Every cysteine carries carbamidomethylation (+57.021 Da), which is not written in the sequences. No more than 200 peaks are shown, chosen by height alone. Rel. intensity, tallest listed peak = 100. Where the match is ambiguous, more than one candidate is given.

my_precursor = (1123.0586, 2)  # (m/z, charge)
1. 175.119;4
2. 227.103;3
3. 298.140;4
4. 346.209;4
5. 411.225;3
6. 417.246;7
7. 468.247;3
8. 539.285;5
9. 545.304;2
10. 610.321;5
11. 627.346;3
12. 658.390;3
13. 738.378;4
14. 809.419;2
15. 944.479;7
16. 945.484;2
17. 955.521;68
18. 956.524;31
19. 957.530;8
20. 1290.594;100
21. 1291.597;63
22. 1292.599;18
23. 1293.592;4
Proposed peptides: unidentified
Precursor neutral mass: 2244.103 Da

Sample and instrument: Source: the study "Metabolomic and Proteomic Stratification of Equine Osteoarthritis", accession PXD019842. The specimen is from Equus caballus. Conditions of this sample: material: synovial fluid; extract: ProteoMiner depleted. The proteins underwent trypsin digestion. Instrument for these spectra: Q Exactive.